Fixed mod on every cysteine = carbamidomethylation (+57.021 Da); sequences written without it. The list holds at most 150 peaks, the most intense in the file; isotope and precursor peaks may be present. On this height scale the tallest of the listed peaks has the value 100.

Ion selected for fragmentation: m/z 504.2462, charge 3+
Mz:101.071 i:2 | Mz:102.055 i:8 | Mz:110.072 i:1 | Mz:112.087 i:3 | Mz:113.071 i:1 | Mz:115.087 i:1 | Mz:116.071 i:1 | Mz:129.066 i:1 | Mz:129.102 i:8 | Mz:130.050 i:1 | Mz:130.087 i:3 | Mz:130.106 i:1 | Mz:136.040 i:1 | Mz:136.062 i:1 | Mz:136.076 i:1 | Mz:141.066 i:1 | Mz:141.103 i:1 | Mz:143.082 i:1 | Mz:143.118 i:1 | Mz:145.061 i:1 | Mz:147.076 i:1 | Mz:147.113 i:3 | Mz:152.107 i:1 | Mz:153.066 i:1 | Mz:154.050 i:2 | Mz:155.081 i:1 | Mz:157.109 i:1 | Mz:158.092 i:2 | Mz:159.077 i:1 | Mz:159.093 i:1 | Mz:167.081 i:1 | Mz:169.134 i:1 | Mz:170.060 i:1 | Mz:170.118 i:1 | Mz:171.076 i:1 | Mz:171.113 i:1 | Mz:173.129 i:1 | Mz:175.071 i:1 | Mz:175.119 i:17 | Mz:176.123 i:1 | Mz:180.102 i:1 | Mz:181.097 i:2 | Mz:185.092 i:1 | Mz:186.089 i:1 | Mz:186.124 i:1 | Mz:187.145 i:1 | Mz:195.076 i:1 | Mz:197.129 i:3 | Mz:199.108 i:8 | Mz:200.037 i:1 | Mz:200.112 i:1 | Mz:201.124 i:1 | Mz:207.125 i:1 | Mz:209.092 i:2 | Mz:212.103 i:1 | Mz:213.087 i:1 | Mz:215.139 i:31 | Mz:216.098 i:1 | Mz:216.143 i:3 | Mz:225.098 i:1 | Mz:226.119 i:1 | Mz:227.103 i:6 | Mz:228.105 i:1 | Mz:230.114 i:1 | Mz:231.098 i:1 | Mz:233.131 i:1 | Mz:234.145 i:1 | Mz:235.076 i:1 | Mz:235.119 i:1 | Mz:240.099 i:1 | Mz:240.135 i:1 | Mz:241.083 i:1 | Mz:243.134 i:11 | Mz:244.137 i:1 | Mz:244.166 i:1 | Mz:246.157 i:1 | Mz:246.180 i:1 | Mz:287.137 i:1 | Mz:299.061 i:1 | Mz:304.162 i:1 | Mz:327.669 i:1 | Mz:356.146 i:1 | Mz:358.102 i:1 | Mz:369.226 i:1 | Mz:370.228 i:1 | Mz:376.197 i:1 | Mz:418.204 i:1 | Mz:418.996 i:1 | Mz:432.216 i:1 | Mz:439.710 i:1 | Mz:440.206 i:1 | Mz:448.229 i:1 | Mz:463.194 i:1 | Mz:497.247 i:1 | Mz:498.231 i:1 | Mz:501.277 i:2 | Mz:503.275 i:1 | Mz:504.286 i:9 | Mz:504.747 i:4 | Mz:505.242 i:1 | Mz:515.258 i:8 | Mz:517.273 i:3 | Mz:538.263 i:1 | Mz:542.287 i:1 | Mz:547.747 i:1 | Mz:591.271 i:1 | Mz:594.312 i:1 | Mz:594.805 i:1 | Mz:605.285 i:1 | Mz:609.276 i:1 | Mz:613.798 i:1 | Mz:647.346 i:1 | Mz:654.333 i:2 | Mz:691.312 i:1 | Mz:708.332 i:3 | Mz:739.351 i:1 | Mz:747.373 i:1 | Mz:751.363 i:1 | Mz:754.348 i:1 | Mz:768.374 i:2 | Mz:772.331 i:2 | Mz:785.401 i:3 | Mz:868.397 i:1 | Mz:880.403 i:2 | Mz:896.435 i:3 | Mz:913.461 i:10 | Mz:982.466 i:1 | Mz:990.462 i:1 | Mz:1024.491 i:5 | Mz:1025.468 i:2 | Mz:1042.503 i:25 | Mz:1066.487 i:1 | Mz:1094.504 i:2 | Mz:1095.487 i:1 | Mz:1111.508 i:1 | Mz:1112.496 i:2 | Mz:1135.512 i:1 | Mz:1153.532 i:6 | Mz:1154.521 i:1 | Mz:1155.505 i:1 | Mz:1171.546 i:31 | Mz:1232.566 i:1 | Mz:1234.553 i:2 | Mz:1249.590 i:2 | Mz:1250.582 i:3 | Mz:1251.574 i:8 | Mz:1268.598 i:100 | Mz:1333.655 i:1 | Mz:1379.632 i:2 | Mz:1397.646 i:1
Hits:
  LEPEEQNRPNER	0.99
Calculated monoisotopic mass: 1509.7172 Da; Intensity explained: 72%; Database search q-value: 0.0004; Species: Homo sapiens; Neutral mass: 1509.717 Da
Annotated peaks: 1268.598 (y10), 1171.546 (y9), 215.139 (a2), 1042.503 (y8), 175.119 (y1), 243.134 (b2), 913.461 (y7), 199.108 (int(EP-CO)), 102.055 (E immonium), 515.258 (y4), 1251.574 (y10-NH3), 227.103 (int(EP)), 1153.532 (y9-H2O), 1024.491 (y8-H2O), 112.087 (R-NH3 immonium), 896.435 (y7-NH3), 216.143 (a2 M+1), 1250.582 (y10-H2O), 785.401 (y6), 209.092 (int(EP-H2O)), 768.374 (y6-NH3), 1379.632 (y11-H2O), 101.071 (Q immonium), 158.092 (y1-NH3), 1025.468 (y8-NH3), 654.333 (y5-NH3), 754.348 (int(PEEQNR)), 356.146 (int(EPE)), 157.109 (y1-H2O), 212.103 (int(PN)), 176.123 (y1 M+1), 304.162 (y2), 1397.646 (y11), 448.229 (y7-H2O++), 244.137 (b2 M+1), 327.669 (y5-NH3++), 287.137 (y2-NH3), 538.263 (b9-H2O++), 498.231 (y4-NH3), 228.105 (int(EP) M+1), 497.247 (y4-H2O), 418.204 (y3), 200.112 (int(EP-CO) M+1)

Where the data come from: Sample: Homo sapiens. The study maps chromatin-bound STAG1 (SA1) interaction partners in HCT116 cells with and without acute auxin-induced RAD21 (cohesin) degradation. SA1 immunoprecipitations from untreated, auxin-treated, control siRNA and SA1 siRNA cells, plus IgG mock pulldowns, were compared by label-free quantification in three biological replicates. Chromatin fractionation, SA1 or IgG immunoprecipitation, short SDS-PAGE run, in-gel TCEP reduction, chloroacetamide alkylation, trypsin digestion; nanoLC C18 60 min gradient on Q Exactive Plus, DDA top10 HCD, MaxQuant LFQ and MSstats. Experimental condition: strain: HCT116 RAD21-mAID-mClover OsTIR1; material: chromatin-bound protein immunoprecipitate. The proteins were cleaved with trypsin. Processing: isotope clusters collapsed and converted to charge 1; other peaks left as measured.